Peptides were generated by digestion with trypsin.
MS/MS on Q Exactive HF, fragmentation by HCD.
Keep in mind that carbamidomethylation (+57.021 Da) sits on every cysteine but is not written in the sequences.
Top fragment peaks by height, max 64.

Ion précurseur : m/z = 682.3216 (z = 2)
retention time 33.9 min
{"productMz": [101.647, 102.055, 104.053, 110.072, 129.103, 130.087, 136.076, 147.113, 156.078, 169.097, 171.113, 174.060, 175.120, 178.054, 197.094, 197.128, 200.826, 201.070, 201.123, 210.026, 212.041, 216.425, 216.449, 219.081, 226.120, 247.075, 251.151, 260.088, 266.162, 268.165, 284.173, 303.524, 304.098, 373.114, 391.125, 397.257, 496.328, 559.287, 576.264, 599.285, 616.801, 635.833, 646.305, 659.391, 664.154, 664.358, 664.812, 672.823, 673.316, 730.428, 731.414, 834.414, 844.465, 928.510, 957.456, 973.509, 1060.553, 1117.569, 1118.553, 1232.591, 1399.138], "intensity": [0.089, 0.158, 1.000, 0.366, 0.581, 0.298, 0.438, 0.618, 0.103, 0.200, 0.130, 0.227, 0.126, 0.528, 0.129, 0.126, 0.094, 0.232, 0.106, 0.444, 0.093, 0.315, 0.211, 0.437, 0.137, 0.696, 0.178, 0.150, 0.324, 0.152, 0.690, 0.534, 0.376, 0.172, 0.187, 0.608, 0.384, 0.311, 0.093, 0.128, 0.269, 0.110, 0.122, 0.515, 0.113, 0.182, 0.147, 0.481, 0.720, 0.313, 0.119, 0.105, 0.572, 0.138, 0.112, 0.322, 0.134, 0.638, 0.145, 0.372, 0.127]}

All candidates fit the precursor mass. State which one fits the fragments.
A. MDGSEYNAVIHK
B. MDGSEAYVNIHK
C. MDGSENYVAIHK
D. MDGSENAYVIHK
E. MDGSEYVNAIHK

Candidate D. Matched b and y ions stand at 14 for A, 13 for B, 14 for C, 16 for D and 13 for E.

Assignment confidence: very high
Peaks accounted for:
ion	m/z
immonium E	102.055
immonium M	104.053
immonium H	110.072
y1-H2O	129.103
y1-NH3	130.087
immonium Y	136.076
y1	147.113
a2	219.081
b2	247.075
int IH	251.151
int DGS	260.088
y2-H2O	266.162
y2	284.173
b3	304.098
b4-H2O	373.114
b4	391.125
y3	397.257
y4	496.328
y10(2+)	559.287
y11(2+)	616.801
y5	659.391
precursor-H2O(2+)	673.316
y6	730.428
y7	844.465
y8	973.509
y9	1060.553
y10	1117.569
y11	1232.591